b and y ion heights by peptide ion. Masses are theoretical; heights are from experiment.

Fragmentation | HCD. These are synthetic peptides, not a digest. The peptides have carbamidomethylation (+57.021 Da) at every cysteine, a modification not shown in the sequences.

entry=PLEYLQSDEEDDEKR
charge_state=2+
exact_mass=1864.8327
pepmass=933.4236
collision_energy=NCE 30
175.1190	24 "y1+"
211.1441	56 "b2+"
303.2139	18 "y2+"
340.1867	100 "b3+"
432.2565	16 "y3+"
503.2500	65 "b4+"
547.2834	14 "y4+"
616.3341	21 "b5+"
625.7602	6 "y10++"
662.3104	10 "y5+"
682.3022	6 "y11++"
744.3926	17 "b6+"
763.8339	9 "y12++"
791.3530	12 "y6+"
828.3552	18 "y13++"
884.8972	11 "y14++"
920.3956	28 "y7+"
946.4517	7 "b8+"
1035.4225	18 "y8+"
1122.4546	73 "y9+"
1250.5132	54 "y10+"
1363.5972	51 "y11+"
1526.6605	31 "y12+"
1655.7031	16 "y13+"
//

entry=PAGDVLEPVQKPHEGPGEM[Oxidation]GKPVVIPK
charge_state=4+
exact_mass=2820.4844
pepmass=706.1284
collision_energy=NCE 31
147.1128	10 "y1+"
169.0972	24 "b2+"
226.1186	10 "b3+"
244.1656	100 "y2+"
326.7232	2 "y6++"
341.1456	43 "b4+"
357.2496	7 "y3+"
390.7707	1 "y7++"
440.2140	25 "b5+"
456.3181	2 "y4+"
492.7992	4 "y9++"
553.2980	14 "b6+"
563.2994	6 "y16+++"
605.9977	1 "y17+++"
613.3075	3 "b18+++"
634.3575	3 "y12++"
648.6839	2 "y18+++"
652.4392	19 "y6+"
662.3193	1 "b19+++"
662.8683	4 "y13++"
682.3406	26 "b7+"
684.8671	2 "b13++"
714.0576	32 "y20+++"
724.0248	4 "b21+++"
727.3896	4 "y14++"
749.3884	1 "b14++"
756.3757	2 "b22+++"
757.0718	6 "y21+++"
777.8992	1 "b15++"
789.3985	3 "b23+++"
794.7665	9 "y22+++"
795.9191	2 "y15++"
822.4213	7 "b24+++"
827.7893	5 "y23+++"
837.5557	2 "y8+"
844.4454	15 "y16++"
860.1160	5 "b25+++"
878.4618	5 "b9+"
885.1388	5 "y25+++"
892.4669	4 "b26+++"
908.4929	3 "y17++"
908.8178	3 "y26+++"
919.4576	2 "b18++"
972.5222	4 "y18++"
992.9753	2 "b19++"
1006.5204	3 "b10+"
1021.4860	1 "b20++"
1070.5828	14 "y20++"
1085.5334	1 "b21++"
1135.1041	3 "y21++"
1191.6461	1 "y22++"
//

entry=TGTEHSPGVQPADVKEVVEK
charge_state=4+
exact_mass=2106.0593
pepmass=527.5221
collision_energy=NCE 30
147.1128	21 "y1+"
159.0764	18 "b2+"
263.6164	3 "b5++"
276.1554	6 "y2+"
307.1324	5 "b6++"
366.2185	6 "y6++"
371.8765	7 "y10+++"
375.2238	6 "y3+"
384.1696	2 "b8++"
415.7527	36 "y7++"
433.7038	6 "b9++"
473.2662	4 "y8++"
474.2922	4 "y4+"
497.7331	6 "b10++"
498.9436	22 "y14+++"
508.7848	6 "y9++"
526.2256	6 "b5+"
557.3112	100 "y10++"
573.6406	5 "y16+++"
603.3348	12 "y5+"
611.3110	4 "b18+++"
621.3405	6 "y11++"
650.3373	15 "y18+++"
669.3445	28 "y19+++"
731.4298	7 "y6+"
747.9117	19 "y14++"
767.3318	16 "b8+"
866.4003	18 "b9+"
945.5251	6 "y8+"
994.4589	6 "b10+"
1016.5623	4 "y9+"
1113.6150	12 "y10+"
//

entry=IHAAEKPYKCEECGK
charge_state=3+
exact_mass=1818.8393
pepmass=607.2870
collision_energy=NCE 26
204.1343	1 "y2+"
251.1503	34 "b2+"
322.1874	7 "b3+"
364.1649	2 "y3+"
374.2110	1 "b7++"
393.2245	1 "b4+"
455.6915	1 "y7++"
455.7427	1 "b8++"
493.2075	1 "y4+"
519.7902	2 "b9++"
522.2671	3 "b5+"
585.7495	3 "y9++"
599.8055	1 "b10++"
622.2501	1 "y5+"
649.7970	6 "y10++"
650.3621	1 "b6+"
664.3268	1 "b11++"
714.3183	2 "y11++"
728.8481	1 "b12++"
749.8369	12 "y12++"
782.2808	3 "y6+"
785.3554	100 "y13++"
808.8634	1 "b13++"
837.3741	1 "b14++"
853.8849	3 "y14++"
910.3757	1 "y7+"
1073.4391	1 "y8+"
1170.4918	4 "y9+"
//

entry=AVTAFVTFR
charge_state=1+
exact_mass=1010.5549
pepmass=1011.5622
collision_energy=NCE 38
171.1128	45 "b2+"
175.1190	100 "y1+"
272.1605	68 "b3+"
322.1874	14 "y2+"
343.1976	50 "b4+"
423.2350	9 "y3+"
490.2660	21 "b5+"
//

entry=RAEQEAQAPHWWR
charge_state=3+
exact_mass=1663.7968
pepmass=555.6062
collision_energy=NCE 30
175.1190	9 "y1+"
228.1455	1 "b2+"
243.1270	2 "b4++"
307.6483	15 "b5++"
342.6719	23 "y4++"
343.1668	33 "b6++"
357.1881	7 "b3+"
361.1983	12 "y2+"
391.1983	54 "y5++"
407.1961	10 "b7++"
426.7168	9 "y6++"
442.7147	8 "b8++"
485.2467	16 "b4+"
490.7461	2 "y7++"
526.2646	4 "y8++"
547.2776	38 "y3+"
559.7705	15 "b10++"
614.2892	54 "b5+"
652.8102	3 "b11++"
684.3365	25 "y4+"
685.3264	52 "b6+"
754.8551	3 "y12++"
781.3893	100 "y5+"
813.3849	39 "b7+"
852.4264	28 "y6+"
884.4221	37 "b8+"
980.4849	10 "y7+"
981.4749	5 "b9+"
1051.5221	3 "y8+"
//

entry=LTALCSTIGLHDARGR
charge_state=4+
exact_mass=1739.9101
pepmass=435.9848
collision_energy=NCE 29
130.0854	7 "y3+++"
175.1190	6 "y1+"
215.1390	18 "b2+"
230.1430	21 "y4++"
232.1404	3 "y2+"
286.1761	6 "b3+"
287.6564	2 "y5++"
294.4949	2 "y8+++"
332.1895	2 "y9+++"
356.1859	11 "y6++"
399.2602	3 "b4+"
412.7279	9 "y7++"
441.2386	94 "y8++"
448.2263	13 "y12+++"
459.2786	9 "y4+"
485.9210	8 "y13+++"
497.7807	51 "y9++"
543.2826	2 "y15+++"
548.3045	32 "y10++"
574.3056	8 "y5+"
591.8206	76 "y11++"
671.8359	100 "y12++"
711.3645	4 "y6+"
728.3779	22 "y13++"
747.3705	2 "b7+"
//

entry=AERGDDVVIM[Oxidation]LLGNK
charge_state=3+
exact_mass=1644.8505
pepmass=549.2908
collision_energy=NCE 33
131.0815	1 "y2++"
147.1128	12 "y1+"
261.1557	7 "y2+"
318.1772	31 "y3+"
322.6353	3 "b6++"
346.1940	2 "y6++"
357.1881	2 "b3+"
372.1696	3 "b7++"
402.7360	13 "y7++"
421.7038	5 "b8++"
431.2613	24 "y4+"
478.2458	5 "b9++"
529.2365	4 "b5+"
544.3453	30 "y5+"
551.7635	3 "b10++"
644.2634	77 "b6+"
691.3807	45 "y6+"
743.3318	100 "b7+"
804.4648	35 "y7+"
842.4003	75 "b8+"
903.5332	5 "y8+"
955.4843	11 "b9+"
1102.5198	6 "b10+"
//